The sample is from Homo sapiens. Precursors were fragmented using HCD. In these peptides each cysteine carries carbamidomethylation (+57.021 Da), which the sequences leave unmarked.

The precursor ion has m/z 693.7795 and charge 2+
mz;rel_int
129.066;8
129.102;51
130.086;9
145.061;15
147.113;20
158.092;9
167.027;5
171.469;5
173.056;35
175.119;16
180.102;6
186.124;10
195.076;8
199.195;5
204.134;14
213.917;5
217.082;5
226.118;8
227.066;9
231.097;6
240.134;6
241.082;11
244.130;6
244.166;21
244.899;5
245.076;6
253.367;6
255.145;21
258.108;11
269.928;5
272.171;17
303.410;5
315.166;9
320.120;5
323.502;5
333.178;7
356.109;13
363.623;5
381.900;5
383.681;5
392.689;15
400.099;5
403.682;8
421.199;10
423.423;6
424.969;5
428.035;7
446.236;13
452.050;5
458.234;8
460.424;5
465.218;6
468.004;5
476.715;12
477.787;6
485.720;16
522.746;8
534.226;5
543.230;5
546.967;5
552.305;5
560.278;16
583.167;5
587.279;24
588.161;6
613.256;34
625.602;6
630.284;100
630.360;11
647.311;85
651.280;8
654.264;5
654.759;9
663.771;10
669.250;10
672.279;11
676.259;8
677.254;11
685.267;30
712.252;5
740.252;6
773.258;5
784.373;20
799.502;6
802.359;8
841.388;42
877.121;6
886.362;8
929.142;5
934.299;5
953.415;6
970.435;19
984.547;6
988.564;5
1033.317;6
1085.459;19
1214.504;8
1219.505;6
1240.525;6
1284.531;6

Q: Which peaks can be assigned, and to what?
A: y1 175.119, y2 272.171, y4 446.236, y5 560.278, y6 647.311, y7 784.373, y7^2 392.689, y8 841.388, y8^2 421.199, y9 970.435, y9^2 485.720, y10 1085.459, y10^2 543.230, y11 1214.504, b1 173.056, b6 740.252, y1-17 158.092, y2-17 255.145, y6-17 630.284, y7-18^2 383.681, y9-17 953.415, y9-18^2 476.715, y10-18^2 534.226, a1 145.061, a6 712.252, parent-17^2 685.267, int(ED-28) 217.082, int(ED-18) 227.066, int(ED) 245.076

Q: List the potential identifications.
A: [+43.0058]-EEDEGHSNSSPR
Assignment confidence: 99%

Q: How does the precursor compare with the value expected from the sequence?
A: theoretical_mz=693.7795; error=+0.1 ppm.

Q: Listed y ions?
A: y1, y2, y4, y5, y6, y7, y8, y9, y10 and y11.

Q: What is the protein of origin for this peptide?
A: Heterogeneous nuclear ribonucleoprotein D0 (HNRNPD, Q14103), residues 74 to 85.